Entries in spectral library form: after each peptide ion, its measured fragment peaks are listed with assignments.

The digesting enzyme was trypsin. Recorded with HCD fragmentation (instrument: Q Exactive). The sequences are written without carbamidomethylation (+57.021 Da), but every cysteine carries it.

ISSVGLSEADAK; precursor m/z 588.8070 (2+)
86.097 [98] (Imm-L/I)
87.822 [5]
96.775 [6]
129.101 [7] (y1-H2O)
136.075 [5]
141.101 [7]
144.101 [11]
145.096 [4]
147.112 [5] (y1)
159.112 [22] (internal SV-CO)
173.127 [28] (a2)
175.118 [5]
183.112 [10] (b2-H2O)
187.107 [7] (internal SV)
201.122 [37] (b2)
218.149 [13] (y2)
244.127 [5] (internal SVG)
252.133 [13]
256.127 [6]
257.184 [5]
270.143 [41] (b3-H2O)
288.153 [6] (b3)
331.159 [6] (internal SSVG)
333.174 [6] (y3)
341.215 [7]
359.226 [6]
369.212 [8] (b4-H2O)
404.214 [10] (y4)
426.232 [3] (b5-H2O)
479.743 [9] (y10-H2O 2+)
533.253 [6] (y5)
579.780 [6]
620.284 [36] (y6)
733.366 [18] (y7)
790.389 [100] (y8)
889.458 [16] (y9)
890.440 [7]
891.413 [7]
976.489 [38] (y10)
1063.518 [37] (y11)
How sure: 99%